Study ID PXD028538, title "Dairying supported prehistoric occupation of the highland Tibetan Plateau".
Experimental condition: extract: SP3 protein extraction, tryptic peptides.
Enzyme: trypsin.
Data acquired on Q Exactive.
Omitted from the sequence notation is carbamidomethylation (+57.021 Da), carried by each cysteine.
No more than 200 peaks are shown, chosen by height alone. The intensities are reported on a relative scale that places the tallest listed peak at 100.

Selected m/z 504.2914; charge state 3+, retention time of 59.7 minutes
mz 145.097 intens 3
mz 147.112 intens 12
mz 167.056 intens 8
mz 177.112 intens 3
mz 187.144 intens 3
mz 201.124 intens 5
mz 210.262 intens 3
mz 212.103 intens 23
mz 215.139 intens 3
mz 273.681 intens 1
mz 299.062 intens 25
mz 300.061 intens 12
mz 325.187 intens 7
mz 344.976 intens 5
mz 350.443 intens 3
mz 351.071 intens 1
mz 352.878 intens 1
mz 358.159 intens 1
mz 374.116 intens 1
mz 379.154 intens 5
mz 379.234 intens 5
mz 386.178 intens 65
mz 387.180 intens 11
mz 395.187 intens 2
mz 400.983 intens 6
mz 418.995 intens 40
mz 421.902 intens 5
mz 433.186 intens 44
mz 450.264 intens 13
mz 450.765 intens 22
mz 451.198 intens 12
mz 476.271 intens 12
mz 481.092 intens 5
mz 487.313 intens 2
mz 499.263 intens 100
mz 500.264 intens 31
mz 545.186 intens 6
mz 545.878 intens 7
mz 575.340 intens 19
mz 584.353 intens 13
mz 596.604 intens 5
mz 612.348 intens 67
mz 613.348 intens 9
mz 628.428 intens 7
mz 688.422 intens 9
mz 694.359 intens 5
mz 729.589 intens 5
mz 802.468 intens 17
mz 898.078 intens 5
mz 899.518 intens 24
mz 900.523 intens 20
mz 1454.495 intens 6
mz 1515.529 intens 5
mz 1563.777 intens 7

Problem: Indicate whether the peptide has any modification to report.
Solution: Nope.

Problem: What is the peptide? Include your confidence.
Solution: RNDLIPNIVETVK
Match probability: 99%
Other possibilities: none found

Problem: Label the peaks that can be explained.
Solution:
  499.26 b4
  612.35 b5
  386.18 b3
  500.26 b4 M+1
  899.52 y8
  212.10 int(PN)
  900.52 y8 M+1
  575.34 y5
  802.47 y7
  450.26 y8^2+
  584.35 a5
  147.11 y1
  476.27 y4
  387.18 b3 M+1
  613.35 b5 M+1
  688.42 y6
  325.19 int(IPN)
  201.12 int(TV)